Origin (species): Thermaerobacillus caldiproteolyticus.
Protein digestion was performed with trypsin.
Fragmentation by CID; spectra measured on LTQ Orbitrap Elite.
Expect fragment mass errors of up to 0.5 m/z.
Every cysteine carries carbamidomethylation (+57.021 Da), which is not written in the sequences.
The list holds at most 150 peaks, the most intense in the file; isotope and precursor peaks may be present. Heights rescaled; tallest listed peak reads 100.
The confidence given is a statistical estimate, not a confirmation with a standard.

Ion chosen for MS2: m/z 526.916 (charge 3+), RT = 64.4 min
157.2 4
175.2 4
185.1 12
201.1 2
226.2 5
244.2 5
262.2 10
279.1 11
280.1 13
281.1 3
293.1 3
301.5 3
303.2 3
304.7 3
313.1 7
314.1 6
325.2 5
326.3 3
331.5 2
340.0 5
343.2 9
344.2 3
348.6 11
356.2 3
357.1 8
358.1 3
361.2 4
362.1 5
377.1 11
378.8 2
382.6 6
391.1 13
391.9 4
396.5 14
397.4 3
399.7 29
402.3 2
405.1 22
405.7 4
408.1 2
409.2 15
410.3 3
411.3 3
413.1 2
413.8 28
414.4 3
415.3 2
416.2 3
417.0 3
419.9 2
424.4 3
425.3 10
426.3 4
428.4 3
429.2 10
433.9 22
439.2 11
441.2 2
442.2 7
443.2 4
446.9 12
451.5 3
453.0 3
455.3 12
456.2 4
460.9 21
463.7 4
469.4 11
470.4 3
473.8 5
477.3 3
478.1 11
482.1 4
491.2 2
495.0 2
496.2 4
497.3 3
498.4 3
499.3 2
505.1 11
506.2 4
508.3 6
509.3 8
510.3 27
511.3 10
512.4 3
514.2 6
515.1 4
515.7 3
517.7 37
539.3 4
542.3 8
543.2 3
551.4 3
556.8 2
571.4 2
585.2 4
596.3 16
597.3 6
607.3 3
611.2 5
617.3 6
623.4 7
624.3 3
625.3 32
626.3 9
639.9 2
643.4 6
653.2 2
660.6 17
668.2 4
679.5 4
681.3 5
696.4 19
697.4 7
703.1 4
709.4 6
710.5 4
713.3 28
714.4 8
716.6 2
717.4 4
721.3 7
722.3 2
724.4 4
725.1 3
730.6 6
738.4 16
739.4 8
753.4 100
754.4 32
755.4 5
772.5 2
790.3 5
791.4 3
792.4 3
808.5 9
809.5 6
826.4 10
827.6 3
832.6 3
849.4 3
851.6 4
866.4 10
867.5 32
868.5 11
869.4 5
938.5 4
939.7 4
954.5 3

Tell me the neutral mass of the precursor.
A neutral mass of 1577.726 Da follows from (m/z − 1.00728) × 3.

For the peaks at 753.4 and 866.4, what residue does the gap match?
The distance between the peaks is 113.0, which fits the residue mass of leucine or isoleucine (L/I), 113.1.

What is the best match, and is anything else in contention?
- AFHNDQLGAWYEK (confidence 0.99)

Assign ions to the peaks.
753.4 → y6
625.3 → y4
413.8 → b7^2+
713.3 → b6
696.4 → y5
478.1 → b9^2+
439.2 → y3
377.1 → y6^2+
866.4 → y7
826.4 → b7
626.3 → y4 M+1
714.4 → b6 M+1
697.4 → y5 M+1
585.2 → b5
954.5 → b9
356.2 → b3

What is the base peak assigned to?
The peak at m/z 753.4 comes from y6, that is, the last 6 residues (GAWYEK), charge 1+.

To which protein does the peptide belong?
Ornithine aminotransferase (rocD, A0A7V9Z6H2), residues 78 to 90.